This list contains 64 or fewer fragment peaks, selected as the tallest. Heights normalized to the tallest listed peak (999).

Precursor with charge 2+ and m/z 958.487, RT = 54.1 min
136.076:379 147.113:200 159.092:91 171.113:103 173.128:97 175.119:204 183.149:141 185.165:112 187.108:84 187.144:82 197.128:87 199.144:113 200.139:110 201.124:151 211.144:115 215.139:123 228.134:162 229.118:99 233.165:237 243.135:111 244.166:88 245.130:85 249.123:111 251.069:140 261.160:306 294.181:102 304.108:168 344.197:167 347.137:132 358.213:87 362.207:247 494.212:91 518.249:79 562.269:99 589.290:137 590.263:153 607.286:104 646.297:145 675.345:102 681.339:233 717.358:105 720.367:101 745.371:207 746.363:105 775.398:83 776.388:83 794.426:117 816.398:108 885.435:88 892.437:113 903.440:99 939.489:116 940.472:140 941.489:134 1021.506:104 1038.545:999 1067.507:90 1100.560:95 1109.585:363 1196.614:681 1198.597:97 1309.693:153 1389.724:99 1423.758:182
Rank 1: IFTMNLSAPFLC(cam)QVFK
Probability correct: 0.90
Not ruled out: none in contention
Formula: C90H138N20O22S2; Matched intensity: 57%; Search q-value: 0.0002; Measured neutral mass: 1914.959 Da; Stretches of unproven order: I1-F2, M4-N5, C12-V14
Annotated peaks: 147.113 is y1, 173.128 is internal-LS-28, 200.139 is internal-NL-28, 201.124 is internal-LS, 228.134 is internal-NL, 233.165 is a2, 245.130 is internal-PF, 249.123 is internal-FT, 261.160 is b2, 294.181 is y2, 344.197 is b3-18, 347.137 is internal-TMN, 358.213 is internal-PFL, 362.207 is b3, 590.263 is b5-17, 607.286 is b5, 646.297 is internal-PFLC(cam)Q, 681.339 is y5, 720.367 is b6, 745.371 is internal-PFLC(cam)QV, 794.426 is y6, 941.489 is y7, 1021.506 is y8-17, 1038.545 is y8, 1109.585 is y9, 1196.614 is y10, 1309.693 is y11

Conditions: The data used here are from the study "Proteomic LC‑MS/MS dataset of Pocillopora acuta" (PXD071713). Origin (species): Pocillopora acuta. Conditions of this sample: material: whole larvae (pool of 10); time: stage 4 settler. For digestion, trypsin was used. Data were collected with HCD fragmentation on Q Exactive HF.